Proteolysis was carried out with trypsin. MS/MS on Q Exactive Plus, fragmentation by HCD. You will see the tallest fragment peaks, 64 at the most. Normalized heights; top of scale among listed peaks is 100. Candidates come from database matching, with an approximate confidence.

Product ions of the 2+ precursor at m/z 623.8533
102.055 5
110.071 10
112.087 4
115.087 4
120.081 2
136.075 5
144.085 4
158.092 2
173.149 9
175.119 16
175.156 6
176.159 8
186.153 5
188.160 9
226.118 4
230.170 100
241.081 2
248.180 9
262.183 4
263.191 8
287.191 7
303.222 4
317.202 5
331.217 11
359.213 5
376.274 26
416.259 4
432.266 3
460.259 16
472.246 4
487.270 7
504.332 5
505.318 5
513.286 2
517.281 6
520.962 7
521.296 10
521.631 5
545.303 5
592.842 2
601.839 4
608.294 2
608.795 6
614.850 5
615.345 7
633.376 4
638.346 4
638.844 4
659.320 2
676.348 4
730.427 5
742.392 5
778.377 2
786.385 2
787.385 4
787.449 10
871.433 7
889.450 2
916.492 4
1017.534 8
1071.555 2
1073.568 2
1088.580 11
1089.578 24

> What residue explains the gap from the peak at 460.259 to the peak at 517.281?
The gap comes to 57.022. The residue that fits is glycine (G), residue mass 57.021.

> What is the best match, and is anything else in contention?
(+229.16)-TEGPQEK(+229.16)
Certainty: 99%

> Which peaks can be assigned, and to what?
  376.274 y1
  505.318 y2
  633.376 y3
  730.427 y4
  787.449 y5
  916.492 y6
  331.217 b1
  460.259 b2
  517.281 b3
  742.392 b5
  871.433 b6
  303.222 a1
  432.266 a2
  614.850 parent-H2O++
  615.345 parent-NH3++
  102.055 E immonium
  230.170 whole tag